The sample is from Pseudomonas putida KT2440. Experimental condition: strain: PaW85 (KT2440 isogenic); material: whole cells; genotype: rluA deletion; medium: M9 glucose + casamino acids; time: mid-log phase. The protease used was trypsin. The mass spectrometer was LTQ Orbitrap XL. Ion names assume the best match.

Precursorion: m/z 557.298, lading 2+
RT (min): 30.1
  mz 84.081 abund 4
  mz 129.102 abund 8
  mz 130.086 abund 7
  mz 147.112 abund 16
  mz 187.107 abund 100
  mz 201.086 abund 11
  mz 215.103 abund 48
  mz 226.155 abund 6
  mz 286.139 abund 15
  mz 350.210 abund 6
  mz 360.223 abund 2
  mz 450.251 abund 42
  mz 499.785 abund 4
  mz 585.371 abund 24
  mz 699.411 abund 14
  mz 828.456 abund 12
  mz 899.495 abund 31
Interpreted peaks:
* 147.112 = y1
* 360.223 = y3
* 585.371 = y5
* 699.411 = y6
* 350.210 = y6++
* 828.456 = y7
* 899.495 = y8
* 450.251 = y8++
* 499.785 = y9++
* 215.103 = b2
* 286.139 = b3
* 129.102 = y1-H2O
* 130.086 = y1-NH3
* 187.107 = a2
* 201.086 = int AE
* 226.155 = int PK
* 84.081 = K-NH3 immonium
Peptide candidates: {"DVAENPKNVK": "near certain, 99%"}
Modifications: none | Matched intensity: 100% | Bond coverage: 7 of 9 | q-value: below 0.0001 | Taxon: Pseudomonas putida | Observed mass: 1112.581 Da | Stretches of unproven order: P6-K7, N8-V9